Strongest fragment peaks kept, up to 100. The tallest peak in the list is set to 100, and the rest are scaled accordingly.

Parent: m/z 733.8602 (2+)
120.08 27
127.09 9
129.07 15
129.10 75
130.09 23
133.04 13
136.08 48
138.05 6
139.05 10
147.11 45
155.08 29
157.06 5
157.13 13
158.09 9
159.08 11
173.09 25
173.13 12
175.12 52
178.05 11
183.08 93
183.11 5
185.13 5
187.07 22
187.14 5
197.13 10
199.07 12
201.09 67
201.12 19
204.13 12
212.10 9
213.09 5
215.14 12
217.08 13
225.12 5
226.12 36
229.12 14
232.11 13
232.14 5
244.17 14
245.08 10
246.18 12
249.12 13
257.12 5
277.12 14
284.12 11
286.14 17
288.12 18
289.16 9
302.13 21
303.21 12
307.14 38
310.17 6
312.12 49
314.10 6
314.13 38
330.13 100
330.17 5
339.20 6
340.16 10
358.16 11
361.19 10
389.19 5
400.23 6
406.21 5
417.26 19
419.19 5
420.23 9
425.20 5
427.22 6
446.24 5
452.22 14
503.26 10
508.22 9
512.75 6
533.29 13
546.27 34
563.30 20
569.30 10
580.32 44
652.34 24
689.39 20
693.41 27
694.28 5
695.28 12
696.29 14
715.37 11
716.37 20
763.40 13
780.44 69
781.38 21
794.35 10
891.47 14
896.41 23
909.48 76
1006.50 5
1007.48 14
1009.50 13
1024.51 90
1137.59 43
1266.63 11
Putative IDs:
- (+42.01)-TGELDESIYNRK | 0.90
Mods: acetylation on the N-terminus
Precursor mass error: +0.7 ppm
Bond coverage: 10 of 11
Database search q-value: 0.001
Peak labels: 129.10: y1-H2O | 130.09: y1-NH3 | 136.08: imm Y | 147.11: y1 | 159.08: GE-CO internal | 173.09: a2 | 173.13: SI-CO internal | 183.08: b2-H2O | 183.11: SI-H2O internal | 187.07: GE internal | 199.07: ES-H2O internal | 201.09: b2 | 201.12: SI internal | 217.08: ES internal | 229.12: LD internal | 245.08: DE internal | 302.13: a3 | 303.21: y2 | 312.12: b3-H2O | 330.13: b3 | 330.17: ESI internal | 358.16: ELD internal | 400.23: y3-NH3 | 417.26: y3 | 425.20: b4-H2O | 446.24: y7-H2O(2+) | 512.75: y8(2+) | 563.30: y4-NH3 | 569.30: y9(2+) | 580.32: y4 | 693.41: y5 | 780.44: y6 | 891.47: y7-H2O | 909.48: y7 | 1006.50: y8-H2O | 1007.48: y8-NH3 | 1024.51: y8 | 1137.59: y9 | 1266.63: y10

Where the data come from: The sample analysed here came from Treponema denticola ATCC 35405. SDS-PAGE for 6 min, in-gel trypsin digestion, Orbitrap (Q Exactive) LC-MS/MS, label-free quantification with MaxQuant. Experimental condition: strain: ATCC 35405. Proteins were subjected to digestion with trypsin. Measurements were performed with Q Exactive as the instrument.